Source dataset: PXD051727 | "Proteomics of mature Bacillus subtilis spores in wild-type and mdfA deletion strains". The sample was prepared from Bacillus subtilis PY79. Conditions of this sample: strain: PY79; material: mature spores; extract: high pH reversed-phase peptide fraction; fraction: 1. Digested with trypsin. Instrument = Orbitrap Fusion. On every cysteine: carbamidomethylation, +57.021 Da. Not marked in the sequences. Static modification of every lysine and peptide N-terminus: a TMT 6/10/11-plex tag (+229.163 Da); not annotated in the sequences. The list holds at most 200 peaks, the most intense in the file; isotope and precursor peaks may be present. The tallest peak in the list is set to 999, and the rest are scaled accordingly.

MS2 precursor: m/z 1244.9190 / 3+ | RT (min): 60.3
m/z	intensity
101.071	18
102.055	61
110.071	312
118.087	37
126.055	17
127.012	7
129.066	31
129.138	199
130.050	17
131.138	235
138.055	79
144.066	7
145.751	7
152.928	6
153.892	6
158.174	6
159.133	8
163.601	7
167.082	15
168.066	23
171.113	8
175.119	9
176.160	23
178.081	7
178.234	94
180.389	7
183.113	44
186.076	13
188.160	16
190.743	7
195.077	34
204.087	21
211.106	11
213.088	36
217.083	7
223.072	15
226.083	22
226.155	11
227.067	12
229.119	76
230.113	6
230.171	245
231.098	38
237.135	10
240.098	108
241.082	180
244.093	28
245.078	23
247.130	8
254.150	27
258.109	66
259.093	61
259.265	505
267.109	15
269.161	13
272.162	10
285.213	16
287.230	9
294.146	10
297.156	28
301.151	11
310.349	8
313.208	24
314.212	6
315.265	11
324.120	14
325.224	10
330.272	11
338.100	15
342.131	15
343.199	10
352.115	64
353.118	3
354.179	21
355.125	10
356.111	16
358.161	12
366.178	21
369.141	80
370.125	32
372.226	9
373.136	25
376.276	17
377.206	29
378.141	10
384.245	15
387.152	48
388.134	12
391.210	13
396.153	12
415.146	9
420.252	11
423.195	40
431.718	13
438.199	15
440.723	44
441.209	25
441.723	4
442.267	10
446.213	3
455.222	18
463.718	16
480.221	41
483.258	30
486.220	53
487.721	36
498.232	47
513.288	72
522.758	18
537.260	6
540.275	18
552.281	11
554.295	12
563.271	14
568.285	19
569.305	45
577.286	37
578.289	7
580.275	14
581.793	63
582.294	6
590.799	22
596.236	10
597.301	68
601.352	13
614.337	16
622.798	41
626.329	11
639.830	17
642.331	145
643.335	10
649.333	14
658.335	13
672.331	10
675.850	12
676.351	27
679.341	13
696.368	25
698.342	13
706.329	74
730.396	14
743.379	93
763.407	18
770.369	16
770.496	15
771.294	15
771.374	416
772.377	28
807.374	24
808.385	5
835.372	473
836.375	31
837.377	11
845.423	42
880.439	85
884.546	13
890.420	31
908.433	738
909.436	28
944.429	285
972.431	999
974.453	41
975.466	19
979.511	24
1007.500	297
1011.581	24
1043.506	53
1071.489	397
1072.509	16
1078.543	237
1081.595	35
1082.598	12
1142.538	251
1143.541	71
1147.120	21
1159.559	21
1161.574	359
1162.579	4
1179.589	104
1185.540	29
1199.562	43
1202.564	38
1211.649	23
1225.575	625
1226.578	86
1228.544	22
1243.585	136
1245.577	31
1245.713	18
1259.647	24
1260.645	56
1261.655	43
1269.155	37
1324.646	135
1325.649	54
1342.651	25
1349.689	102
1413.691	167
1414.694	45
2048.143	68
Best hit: M(+15.99)AEEEHVATVALVEKNEEDENEEEQEEV
ID confidence: probable
Modified residues: oxidation on M1; Elemental formula: C149[13C]8H248N36[15N]2O64S; Theoretical neutral mass: 3731.7249 Da; Error: +2.7 ppm; Explained intensity: 58%; Bond coverage: 10 of 27; Species: Bacillus subtilis; Neutral mass: 3731.735 Da; Order not fixed by the main ion series: A2-E3, V7-A8, T9-V10, L12-E26
Peak labels: immonium Q (101.071) | immonium E (102.055) | immonium H (110.071) | y1 (118.087) | reporter ion (129.138) | reporter ion (131.138) | y2-H2O (229.119) | intact tag (230.171) | y2 (247.130) | int(VAT-H2O) (254.150) | int(VAT) (272.162) | int(ATVA) (343.199) | int(NEE-H2O) (355.125) | y3-H2O (358.161) | int(EHV) (366.178) | int(EEQ-H2O) (369.141) | int(EEE-H2O) (370.125) | int(NEE) (373.136) | b1 (377.206) | int(EEH-H2O) (378.141) | b2-CH4SO (384.245) | int(EEQ) (387.152) | int(EEE) (388.134) | int(EEH) (396.153) | a2 (420.252) | y4-H2O (486.220) | b3-CH4SO (513.288) | b3 (577.286) | b3 iso1 (578.289) | int(EKN) (601.352) | b4-CH4SO (642.331) | b4-CH4SO iso1 (643.335) | b11-H2O(2+) (698.342) | b4 (706.329) | int(EKNE) (730.396) | b5-CH4SO (771.374) | b5-CH4SO iso1 (772.377) | a5 (807.374) | b5 (835.372) | b5 iso1 (836.375) | b5 iso2 (837.377) | b6-CH4SO (908.433) | b6-CH4SO iso1 (909.436) | b6 (972.431) | b7-CH4SO (1007.500) | b8-CH4SO (1078.543) | b8 (1142.538) | b8 iso1 (1143.541) | b9-CH4SO (1179.589) | b9-H2O (1225.575) | b9-H2O iso1 (1226.578) | b10-H2O (1324.646) | b10-H2O iso1 (1325.649) | b10 (1342.651) | b11-CH4SO (1349.689) | b11 (1413.691) | b11 iso1 (1414.694) | b15-CH4SO (2048.143)